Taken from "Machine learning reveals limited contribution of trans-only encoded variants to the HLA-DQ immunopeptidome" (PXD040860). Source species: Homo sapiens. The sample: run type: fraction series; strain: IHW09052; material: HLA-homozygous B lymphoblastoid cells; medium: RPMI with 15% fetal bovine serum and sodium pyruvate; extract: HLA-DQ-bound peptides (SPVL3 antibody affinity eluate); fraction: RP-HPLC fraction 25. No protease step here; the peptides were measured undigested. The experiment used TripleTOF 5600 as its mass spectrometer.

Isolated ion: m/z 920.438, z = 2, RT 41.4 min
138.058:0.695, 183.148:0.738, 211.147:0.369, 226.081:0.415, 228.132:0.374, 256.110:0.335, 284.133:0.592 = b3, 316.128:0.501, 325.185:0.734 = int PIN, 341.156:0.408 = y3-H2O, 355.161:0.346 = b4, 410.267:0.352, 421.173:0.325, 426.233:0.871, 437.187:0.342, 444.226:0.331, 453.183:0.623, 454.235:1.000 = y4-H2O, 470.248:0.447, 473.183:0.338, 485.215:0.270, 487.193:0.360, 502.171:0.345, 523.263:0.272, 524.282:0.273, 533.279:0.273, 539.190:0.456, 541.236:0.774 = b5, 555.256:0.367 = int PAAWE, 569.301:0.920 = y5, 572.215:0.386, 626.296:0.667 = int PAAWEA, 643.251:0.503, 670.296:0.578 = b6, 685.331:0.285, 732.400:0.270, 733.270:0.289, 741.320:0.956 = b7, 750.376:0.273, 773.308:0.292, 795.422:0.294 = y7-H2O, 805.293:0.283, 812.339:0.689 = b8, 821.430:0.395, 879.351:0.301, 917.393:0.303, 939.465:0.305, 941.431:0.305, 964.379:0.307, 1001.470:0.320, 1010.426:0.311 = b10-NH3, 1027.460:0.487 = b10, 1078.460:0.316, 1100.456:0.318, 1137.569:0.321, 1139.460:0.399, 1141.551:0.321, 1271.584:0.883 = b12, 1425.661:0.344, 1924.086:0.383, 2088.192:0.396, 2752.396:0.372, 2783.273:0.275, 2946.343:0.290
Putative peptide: DPAAWEAAQSMIPINEP - 99%
Mods: none | Formula: C81H122N20O27S | Monoisotopic mass: 1838.8509 Da | Matched intensity: 36% | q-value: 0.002 | Organism: Homo sapiens | Observed mass: 1838.861 Da